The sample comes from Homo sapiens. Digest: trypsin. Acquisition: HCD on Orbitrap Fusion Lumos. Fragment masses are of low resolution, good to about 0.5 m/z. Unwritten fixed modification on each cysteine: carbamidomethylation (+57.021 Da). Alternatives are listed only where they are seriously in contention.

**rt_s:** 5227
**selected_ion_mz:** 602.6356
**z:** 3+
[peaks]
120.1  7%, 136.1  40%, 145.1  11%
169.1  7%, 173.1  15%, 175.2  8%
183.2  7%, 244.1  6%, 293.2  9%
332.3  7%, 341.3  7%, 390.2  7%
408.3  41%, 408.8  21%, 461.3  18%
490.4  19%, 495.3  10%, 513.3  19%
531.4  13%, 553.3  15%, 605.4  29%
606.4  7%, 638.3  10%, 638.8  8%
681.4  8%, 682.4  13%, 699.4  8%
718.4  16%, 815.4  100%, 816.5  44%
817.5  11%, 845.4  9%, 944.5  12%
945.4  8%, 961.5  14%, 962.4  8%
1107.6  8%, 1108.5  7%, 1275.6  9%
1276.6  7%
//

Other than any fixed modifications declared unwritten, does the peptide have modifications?
No, there is none to report.

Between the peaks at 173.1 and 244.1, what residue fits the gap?
That is a gap of 71.0, so it matches alanine (A) (residue mass 71.0).

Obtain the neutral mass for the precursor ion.
Applying (m/z − 1.00728) × 3 yields 1804.885 Da.

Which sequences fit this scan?
TAATSVPAYEPLDSLDR (99%)

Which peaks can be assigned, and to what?
175.2 [y1]; 490.4 [y4]; 605.4 [y5]; 718.4 [y6]; 815.4 [y7]; 408.3 [y7^2]; 944.5 [y8]; 1107.6 [y9]; 1275.6 [y11]; 638.3 [y11^2]; 173.1 [b2]; 244.1 [b3]; 531.4 [b6]; 699.4 [b8]; 513.3 [b6-18]; 681.4 [b8-18]; 341.3 [b8-18^2]; 145.1 [a2]; 136.1 [imm. Y]; 606.4 [y5 isotope]; 945.4 [y8 isotope]; 1108.5 [y9 isotope]; 1276.6 [y11 isotope]

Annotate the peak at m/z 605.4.
m/z 605.4 is due to y5, that is, the last 5 residues (DSLDR), charge 1+.

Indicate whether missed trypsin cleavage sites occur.
Zero.

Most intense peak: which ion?
The peak at m/z 815.4 is assigned to y7, which represents the last 7 residues (PLDSLDR), charge 1+.